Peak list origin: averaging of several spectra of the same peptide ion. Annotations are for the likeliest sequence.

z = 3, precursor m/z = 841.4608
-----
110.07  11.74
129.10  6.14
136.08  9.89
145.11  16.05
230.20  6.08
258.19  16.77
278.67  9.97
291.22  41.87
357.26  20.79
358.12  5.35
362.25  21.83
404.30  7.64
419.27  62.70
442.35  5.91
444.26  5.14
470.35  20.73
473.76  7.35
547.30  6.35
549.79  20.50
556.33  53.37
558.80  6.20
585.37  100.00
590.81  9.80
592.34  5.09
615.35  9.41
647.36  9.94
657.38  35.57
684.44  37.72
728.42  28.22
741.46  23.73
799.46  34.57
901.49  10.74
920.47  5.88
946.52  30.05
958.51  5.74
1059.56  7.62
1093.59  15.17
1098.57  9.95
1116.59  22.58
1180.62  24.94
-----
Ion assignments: imm(H) 110.07; intact tag 145.11; a1 230.20; b1 258.19; y4++ 278.67; y1 291.22; b2 357.26; y2 362.25; y3 419.27; a3 442.35; b3 470.35; y8++ 473.76; y9++ 547.30; y4 556.33; b4 585.37; y10++ 590.81; y11++ 647.36; y5 657.38; b5 684.44; y6 728.42; b6 741.46; y7 799.46; b7 901.49; y8 946.52; b8 958.51; b9 1059.56; y9 1093.59; b10-H2O 1098.57; b10 1116.59; y10 1180.62
Rank 1: (itraq4)-IVLDVGC(cam)GTGILSFFAATHGAK(itraq4) (confidence 0.99)
PTMs: an iTRAQ 4-plex tag on the N-terminus, carbamidomethylation on C7 and an iTRAQ 4-plex tag on K22

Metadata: The specimen is from Plasmodium falciparum. Peptides were fragmented with HCD.